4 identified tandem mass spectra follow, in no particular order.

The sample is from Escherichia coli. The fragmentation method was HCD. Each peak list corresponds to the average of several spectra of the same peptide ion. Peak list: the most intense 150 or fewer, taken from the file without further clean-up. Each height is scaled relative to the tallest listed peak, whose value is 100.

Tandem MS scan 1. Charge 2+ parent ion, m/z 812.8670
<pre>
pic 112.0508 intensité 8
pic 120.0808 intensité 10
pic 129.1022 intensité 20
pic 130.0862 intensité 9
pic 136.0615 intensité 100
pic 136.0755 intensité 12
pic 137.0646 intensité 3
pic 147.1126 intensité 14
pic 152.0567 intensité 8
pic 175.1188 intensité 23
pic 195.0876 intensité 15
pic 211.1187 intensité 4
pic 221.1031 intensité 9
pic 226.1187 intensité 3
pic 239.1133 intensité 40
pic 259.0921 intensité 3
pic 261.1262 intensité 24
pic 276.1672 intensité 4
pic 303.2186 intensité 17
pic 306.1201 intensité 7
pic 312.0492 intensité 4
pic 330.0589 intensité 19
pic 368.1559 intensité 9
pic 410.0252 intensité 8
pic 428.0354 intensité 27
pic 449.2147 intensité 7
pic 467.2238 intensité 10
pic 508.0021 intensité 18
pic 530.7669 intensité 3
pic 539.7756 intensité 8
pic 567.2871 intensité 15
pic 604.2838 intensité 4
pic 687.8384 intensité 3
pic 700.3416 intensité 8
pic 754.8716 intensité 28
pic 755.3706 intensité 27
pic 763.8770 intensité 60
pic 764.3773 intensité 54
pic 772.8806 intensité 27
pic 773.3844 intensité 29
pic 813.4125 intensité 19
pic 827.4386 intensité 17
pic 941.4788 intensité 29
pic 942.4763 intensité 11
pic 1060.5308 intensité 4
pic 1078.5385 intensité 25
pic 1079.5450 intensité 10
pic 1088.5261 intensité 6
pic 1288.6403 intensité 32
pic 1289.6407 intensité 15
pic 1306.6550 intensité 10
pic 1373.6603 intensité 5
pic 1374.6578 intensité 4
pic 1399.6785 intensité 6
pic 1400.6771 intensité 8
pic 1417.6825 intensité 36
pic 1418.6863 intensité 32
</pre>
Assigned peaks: 763.8770 [precursor-98^2] | 764.3773 [precursor-98^2 13C] | 1288.6403 [y10-18] | 941.4788 [y7] | 1078.5385 [y8] | 175.1188 [y1] | 827.4386 [y6] | 1289.6407 [y10-18 13C] | 567.2871 [y4] | 136.0755 [imm(Y)] | 942.4763 [y7 13C] | 120.0808 [imm(F)] | 1079.5450 [y8 13C] | 467.2238 [internal TEVH] | 1306.6550 [y10] | 539.7756 [y8^2] | 1060.5308 [y8-18] | 276.1672 [y2] | 530.7669 [y8-18^2]
Ranking:
1. H[Phospho]TEVHNFIYQTR [secure, 99%]
Backbone bonds with an ion: 7 of 11

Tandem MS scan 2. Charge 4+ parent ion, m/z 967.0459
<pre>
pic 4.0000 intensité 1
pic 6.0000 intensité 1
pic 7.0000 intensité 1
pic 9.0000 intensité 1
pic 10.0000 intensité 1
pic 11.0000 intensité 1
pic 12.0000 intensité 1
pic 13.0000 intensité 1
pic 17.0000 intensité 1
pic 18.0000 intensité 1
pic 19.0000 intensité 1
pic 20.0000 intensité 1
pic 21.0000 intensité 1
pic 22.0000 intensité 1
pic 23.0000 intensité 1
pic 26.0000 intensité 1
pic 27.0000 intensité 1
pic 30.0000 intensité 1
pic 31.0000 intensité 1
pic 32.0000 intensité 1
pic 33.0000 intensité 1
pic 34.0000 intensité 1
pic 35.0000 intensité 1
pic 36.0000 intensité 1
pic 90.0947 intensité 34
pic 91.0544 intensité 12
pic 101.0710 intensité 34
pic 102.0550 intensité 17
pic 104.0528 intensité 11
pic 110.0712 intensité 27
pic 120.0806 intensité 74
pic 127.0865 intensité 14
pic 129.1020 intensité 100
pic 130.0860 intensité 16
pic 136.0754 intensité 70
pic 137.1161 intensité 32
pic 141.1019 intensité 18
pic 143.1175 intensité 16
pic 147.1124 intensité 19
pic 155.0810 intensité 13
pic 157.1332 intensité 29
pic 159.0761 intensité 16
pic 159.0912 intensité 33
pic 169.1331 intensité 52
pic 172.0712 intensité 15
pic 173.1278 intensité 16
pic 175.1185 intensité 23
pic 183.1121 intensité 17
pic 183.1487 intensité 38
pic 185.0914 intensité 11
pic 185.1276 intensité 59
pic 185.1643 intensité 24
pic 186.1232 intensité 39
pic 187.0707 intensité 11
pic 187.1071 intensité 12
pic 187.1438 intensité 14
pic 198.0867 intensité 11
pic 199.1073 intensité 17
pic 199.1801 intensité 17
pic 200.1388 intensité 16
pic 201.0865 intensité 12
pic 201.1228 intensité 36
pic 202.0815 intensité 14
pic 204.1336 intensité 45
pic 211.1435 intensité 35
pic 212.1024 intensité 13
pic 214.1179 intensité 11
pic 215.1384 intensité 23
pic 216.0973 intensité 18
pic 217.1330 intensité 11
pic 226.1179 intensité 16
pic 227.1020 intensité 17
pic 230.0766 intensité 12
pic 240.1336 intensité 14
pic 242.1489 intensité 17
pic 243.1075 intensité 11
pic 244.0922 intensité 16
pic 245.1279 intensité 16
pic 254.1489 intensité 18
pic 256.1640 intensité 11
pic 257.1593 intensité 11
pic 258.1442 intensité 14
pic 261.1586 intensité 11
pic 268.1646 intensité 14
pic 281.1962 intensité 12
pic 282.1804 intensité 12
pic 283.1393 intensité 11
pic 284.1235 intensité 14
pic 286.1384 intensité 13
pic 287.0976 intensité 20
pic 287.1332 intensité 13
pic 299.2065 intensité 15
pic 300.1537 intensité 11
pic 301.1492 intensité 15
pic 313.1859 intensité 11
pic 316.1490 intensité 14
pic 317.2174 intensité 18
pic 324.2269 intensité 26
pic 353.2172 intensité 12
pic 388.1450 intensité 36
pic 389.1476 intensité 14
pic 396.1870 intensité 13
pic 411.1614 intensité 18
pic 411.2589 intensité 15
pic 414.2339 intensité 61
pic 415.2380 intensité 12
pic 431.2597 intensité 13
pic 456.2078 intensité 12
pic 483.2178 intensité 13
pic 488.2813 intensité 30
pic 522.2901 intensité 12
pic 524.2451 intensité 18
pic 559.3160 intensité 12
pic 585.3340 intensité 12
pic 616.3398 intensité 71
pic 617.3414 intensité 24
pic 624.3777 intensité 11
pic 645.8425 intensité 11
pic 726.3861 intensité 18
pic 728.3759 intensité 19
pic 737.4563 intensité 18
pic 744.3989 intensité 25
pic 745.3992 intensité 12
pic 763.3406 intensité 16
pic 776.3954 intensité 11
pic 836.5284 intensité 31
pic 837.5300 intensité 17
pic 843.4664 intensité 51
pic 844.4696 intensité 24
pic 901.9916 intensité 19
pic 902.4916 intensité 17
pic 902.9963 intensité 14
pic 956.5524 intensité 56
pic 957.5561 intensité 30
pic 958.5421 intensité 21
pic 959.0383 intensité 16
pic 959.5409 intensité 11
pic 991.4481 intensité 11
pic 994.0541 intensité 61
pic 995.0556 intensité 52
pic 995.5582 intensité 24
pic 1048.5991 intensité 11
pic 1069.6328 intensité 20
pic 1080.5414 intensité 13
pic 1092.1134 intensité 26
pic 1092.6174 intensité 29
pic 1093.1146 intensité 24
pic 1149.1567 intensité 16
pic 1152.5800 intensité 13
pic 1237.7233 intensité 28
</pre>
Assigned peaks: 129.1020 [y1-18] | 616.3398 [y7] | 994.0541 [b19^2] | 414.2339 [b4] | 956.5524 [y10] | 843.4664 [y9] | 204.1336 [y2] | 186.1232 [b2] | 388.1450 [internal TGND] | 101.0710 [imm(Q)] | 836.5284 [b8] | 488.2813 [y5] | 957.5561 [y10 13C] | 1092.6174 [b21^2 13C] | 1092.1134 [b21^2] | 324.2269 [internal PIL] | 744.3989 [y8] | 844.4696 [y9 13C] | 617.3414 [y7 13C] | 1093.1146 [b21^2 13C2] | 958.5421 [b18^2] | 287.0976 [internal GND] | 1069.6328 [y11] | 147.1124 [y1] | 901.9916 [b17^2] | 141.1019 [b3-18^2] | 737.4563 [b7] | 317.2174 [y3] | 199.1073 [b4-17^2] | 837.5300 [b8 13C] | 102.0550 [imm(E)] | 902.4916 [b17^2 13C] | 130.0860 [y1-17] | 959.0383 [b18^2 13C] | 411.2589 [internal PVLT] | 299.2065 [b3] | 902.9963 [b17^2 13C2] | 284.1235 [internal DPA] | 268.1646 [internal APV] | 389.1476 [internal TGND 13C] | 431.2597 [y4] | 415.2380 [b4 13C] | 282.1804 [b3-17] | 559.3160 [y6] | 187.1071 [y2-17] | 281.1962 [b3-18] | 745.3992 [y8 13C] | 300.1537 [internal VAE] | 959.5409 [b18^2 13C2] | 104.0528 [imm(M)] | 243.1075 [internal AGN] | 1048.5991 [b10]
Ranking:
1. GKIDPILVPDPARVAEMLAPVLTGNDLILVQGAGNIGK [secure, 99%]
Backbone bonds with an ion: 21 of 37

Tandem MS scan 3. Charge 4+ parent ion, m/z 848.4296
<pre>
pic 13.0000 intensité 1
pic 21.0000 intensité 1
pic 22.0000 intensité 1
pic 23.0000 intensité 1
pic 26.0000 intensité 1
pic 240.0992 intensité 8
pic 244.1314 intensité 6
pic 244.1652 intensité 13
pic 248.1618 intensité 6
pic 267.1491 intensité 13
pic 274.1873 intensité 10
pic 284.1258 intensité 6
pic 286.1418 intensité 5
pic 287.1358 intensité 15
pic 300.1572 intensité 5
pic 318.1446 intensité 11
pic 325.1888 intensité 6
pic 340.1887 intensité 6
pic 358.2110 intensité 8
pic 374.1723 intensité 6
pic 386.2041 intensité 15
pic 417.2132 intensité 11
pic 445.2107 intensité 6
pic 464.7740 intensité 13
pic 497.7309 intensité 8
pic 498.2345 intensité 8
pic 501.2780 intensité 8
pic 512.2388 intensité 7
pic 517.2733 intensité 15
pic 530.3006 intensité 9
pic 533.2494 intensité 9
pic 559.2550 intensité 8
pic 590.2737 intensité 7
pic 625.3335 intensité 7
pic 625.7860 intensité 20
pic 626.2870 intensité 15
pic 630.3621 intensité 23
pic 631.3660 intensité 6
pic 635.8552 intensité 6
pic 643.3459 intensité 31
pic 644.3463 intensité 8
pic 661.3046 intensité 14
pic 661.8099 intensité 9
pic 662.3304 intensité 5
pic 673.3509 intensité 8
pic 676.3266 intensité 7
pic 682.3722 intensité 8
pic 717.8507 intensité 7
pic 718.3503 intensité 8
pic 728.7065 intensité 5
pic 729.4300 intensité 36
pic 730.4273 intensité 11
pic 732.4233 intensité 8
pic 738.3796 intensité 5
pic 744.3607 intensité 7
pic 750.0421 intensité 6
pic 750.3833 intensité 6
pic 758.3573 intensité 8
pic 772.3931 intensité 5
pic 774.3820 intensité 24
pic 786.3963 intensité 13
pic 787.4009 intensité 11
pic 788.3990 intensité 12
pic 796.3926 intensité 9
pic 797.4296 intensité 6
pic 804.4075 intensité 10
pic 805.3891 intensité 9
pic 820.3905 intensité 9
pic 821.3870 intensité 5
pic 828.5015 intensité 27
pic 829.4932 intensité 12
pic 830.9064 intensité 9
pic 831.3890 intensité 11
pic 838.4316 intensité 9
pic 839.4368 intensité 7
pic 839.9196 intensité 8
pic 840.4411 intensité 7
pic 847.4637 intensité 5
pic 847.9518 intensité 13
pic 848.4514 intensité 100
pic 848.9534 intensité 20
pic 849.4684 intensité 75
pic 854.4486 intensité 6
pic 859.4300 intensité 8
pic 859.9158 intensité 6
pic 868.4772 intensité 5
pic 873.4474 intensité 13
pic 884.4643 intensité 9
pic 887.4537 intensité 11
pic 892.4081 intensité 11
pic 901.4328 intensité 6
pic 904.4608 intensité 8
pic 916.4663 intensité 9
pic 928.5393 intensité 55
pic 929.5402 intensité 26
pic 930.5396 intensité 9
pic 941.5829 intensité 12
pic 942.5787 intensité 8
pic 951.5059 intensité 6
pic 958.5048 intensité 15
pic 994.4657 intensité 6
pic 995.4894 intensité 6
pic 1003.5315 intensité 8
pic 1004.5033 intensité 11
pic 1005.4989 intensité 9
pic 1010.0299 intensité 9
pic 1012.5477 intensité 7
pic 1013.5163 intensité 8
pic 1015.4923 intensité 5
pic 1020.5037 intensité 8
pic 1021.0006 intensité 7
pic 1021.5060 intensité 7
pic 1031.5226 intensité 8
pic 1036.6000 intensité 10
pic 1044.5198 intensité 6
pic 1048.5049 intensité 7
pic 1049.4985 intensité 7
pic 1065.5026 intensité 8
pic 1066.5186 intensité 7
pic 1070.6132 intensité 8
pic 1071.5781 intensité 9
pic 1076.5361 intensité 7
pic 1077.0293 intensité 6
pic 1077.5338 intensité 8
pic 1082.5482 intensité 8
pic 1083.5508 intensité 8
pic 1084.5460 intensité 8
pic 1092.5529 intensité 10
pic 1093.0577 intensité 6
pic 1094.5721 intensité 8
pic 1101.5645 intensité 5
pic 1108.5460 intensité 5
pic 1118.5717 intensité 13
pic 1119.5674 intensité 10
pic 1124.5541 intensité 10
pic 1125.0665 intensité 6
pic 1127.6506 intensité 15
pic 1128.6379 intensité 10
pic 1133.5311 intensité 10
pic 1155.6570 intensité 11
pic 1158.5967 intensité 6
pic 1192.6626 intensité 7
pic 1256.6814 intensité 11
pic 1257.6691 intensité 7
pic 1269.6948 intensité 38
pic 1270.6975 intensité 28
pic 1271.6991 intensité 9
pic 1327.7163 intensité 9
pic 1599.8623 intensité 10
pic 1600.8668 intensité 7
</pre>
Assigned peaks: 928.5393 [y8] | 929.5402 [y8 13C] | 625.7860 [b11^2] | 626.2870 [b11^2 13C] | 661.3046 [b12^2] | 464.7740 [y8^2] | 1155.6570 [y10] | 887.4537 [b16-18^2] | 831.3890 [b15-17^2] | 1599.8623 [y14] | 661.8099 [b12^2 13C] | 830.9064 [b15-18^2] | 930.5396 [y8 13C2] | 533.2494 [b9^2] | 497.7309 [b8^2] | 1065.5026 [b9] | 718.3503 [b13^2 13C] | 559.2550 [internal PEFAN] | 358.2110 [y6-17^2] | 498.2345 [b8^2 13C] | 732.4233 [y6] | 1066.5186 [b9 13C] | 1048.5049 [b28^3] | 717.8507 [b13^2] | 590.2737 [b10^2] | 1600.8668 [y14 13C] | 325.1888 [internal NLP] | 340.1887 [internal LPE] | 994.4657 [b8] | 248.1618 [y2] | 374.1723 [internal PEF] | 445.2107 [internal PEFA]
Ranking:
1. HHQTYVNNANAALEN[Deamidated]LPEFANLPVEELITK [probable, 90%]
Backbone bonds with an ion: 11 of 29

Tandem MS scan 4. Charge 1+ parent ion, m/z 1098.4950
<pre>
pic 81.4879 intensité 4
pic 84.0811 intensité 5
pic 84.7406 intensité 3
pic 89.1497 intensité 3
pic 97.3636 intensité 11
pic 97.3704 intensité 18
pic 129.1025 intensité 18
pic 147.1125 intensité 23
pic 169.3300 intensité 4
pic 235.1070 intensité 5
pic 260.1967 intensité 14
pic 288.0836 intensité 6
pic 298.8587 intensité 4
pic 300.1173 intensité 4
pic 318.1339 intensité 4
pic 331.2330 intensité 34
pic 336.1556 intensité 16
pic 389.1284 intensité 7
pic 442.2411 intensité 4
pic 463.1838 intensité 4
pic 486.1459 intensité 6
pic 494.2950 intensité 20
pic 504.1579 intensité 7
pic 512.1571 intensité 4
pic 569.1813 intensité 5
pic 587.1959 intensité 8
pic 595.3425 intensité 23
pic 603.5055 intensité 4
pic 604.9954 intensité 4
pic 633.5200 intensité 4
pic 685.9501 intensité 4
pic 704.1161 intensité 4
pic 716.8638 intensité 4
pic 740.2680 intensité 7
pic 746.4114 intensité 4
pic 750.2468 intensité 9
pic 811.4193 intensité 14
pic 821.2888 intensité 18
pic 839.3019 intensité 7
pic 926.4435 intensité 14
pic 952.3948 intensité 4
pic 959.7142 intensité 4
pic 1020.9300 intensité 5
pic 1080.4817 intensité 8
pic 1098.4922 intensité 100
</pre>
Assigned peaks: 1098.4922 [precursor] | 331.2330 [y3] | 595.3425 [y5] | 147.1125 [y1] | 494.2950 [y4] | 821.2888 [b8-18] | 129.1025 [y1-18] | 336.1556 [internal TYA] | 926.4435 [y8] | 811.4193 [y7] | 260.1967 [y2] | 750.2468 [b7-18] | 587.1959 [b6-18] | 1080.4817 [precursor-18] | 839.3019 [b8] | 389.1284 [b4] | 504.1579 [b5] | 486.1459 [b5-18] | 288.0836 [b3] | 235.1070 [internal YA] | 84.0811 [imm(K-17)] | 318.1339 [internal TDT] | 952.3948 [b9] | 300.1173 [internal TDT-18]
Ranking:
1. GN[Deamidated]DTDTYALK [secure, 99%]
Backbone bonds with an ion: 8 of 9